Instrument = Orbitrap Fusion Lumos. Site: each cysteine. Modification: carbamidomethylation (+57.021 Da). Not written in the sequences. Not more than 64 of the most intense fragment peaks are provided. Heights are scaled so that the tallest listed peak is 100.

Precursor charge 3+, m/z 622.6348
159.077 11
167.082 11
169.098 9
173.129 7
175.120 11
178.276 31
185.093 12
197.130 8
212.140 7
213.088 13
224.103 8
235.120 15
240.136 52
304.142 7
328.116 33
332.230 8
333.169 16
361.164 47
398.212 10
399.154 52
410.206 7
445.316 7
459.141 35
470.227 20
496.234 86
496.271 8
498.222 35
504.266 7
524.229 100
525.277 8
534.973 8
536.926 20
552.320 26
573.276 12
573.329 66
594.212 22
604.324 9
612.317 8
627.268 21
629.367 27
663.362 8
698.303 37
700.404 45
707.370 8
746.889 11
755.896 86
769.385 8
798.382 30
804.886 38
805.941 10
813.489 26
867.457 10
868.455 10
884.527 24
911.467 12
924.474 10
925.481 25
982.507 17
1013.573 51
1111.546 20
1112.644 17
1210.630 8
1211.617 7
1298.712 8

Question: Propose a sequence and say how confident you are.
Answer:
#1 GTVPDDAVEALADS(ph)LGKK (secure)

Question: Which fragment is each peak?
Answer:
332.230 y(3)
445.316 y(4)
612.317 y(5)
798.382 y(7)
911.467 y(8)
982.507 y(9)
1111.546 y(10)
1210.630 y(11)
804.886 y(15)(2+)
536.926 y(15)(3+)
159.077 b(2)
470.227 b(5)
629.367 y(6)-H3PO4
700.404 y(7)-H3PO4
813.489 y(8)-H3PO4
884.527 y(9)-H3PO4
1013.573 y(10)-H3PO4
1112.644 y(11)-H3PO4
1298.712 y(13)-H3PO4
707.370 y(14)-H3PO4(2+)
755.896 y(15)-H3PO4(2+)
240.136 b(3)-H2O
328.116 PDD internal
399.154 PDDA internal
498.222 PDDAV internal
627.268 PDDAVE internal
1211.617 y(11) isotope